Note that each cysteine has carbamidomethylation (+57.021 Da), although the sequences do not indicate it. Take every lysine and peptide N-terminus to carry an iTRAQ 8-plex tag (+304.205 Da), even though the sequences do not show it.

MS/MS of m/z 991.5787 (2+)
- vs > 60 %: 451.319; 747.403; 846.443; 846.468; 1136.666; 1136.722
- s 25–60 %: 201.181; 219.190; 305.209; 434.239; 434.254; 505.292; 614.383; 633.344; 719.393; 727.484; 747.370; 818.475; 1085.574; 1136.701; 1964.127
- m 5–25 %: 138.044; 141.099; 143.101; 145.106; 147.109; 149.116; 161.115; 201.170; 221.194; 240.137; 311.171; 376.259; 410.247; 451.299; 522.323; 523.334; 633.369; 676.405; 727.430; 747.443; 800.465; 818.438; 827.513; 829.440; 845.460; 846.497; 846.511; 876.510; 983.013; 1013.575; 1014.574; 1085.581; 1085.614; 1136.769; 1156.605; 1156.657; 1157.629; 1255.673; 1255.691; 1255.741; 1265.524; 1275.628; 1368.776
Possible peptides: {"EAQNVPAAAVLYK": 0.99}
Error: -1.5 ppm | Matched intensity: 34% | Stretches of unproven order: P6-A8
Peaks accounted for:
846.468 → b5
747.403 → b4
451.319 → y1
505.292 → b2
434.254 → b1
614.383 → y2
1136.701 → y8
633.344 → b3
719.393 → a4
1368.776 → b11
311.171 → int NVP
1156.605 → b9
1085.581 → b8
1255.691 → b10
829.440 → b5-NH3

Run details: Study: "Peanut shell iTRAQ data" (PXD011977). The specimen is from Arachis hypogaea. Sample conditions: run type: fraction series; material: shell; extract: high-pH reversed-phase peptide fraction; itraq channels: mixed treatment conditions. Digestion protease: trypsin. MS instrument: TripleTOF 5600.